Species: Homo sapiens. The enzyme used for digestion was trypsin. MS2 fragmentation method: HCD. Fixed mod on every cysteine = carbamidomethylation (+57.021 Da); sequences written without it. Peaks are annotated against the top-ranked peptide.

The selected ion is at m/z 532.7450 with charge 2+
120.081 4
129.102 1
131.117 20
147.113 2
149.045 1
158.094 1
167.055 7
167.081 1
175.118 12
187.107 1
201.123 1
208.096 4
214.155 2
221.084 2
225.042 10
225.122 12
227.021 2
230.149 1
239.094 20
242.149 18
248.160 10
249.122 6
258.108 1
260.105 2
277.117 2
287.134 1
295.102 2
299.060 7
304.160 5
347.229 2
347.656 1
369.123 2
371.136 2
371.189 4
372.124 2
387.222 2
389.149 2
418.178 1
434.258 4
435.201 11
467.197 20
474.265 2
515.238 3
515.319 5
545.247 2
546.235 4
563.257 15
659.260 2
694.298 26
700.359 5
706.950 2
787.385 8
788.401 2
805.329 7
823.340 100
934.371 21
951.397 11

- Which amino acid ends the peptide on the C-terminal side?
  The residue is arginine (R).

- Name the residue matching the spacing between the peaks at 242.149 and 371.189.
  The match is glutamate (E): gap 129.040, residue mass 129.043.

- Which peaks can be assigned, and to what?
  175.118 is y1, 304.160 is y2, 435.201 is y3, 563.257 is y4, 694.298 is y5, 347.656 is y5²⁺, 823.340 is y6, 951.397 is y7, 242.149 is b2, 371.189 is b3, 158.094 is y1-NH3, 287.134 is y2-NH3, 418.178 is y3-NH3, 545.247 is y4-H2O, 546.235 is y4-NH3, 805.329 is y6-H2O, 934.371 is y7-NH3, 467.197 is y7-H2O²⁺, 225.122 is b2-NH3, 214.155 is a2, 258.108 is int(QE), 260.105 is int(MQ), 371.136 is int(QEM-H2O), 389.149 is int(QEM)

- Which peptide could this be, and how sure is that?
  LQEMQMER 99%

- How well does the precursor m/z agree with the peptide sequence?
  Expected m/z 532.7468; deviation -3.4 ppm.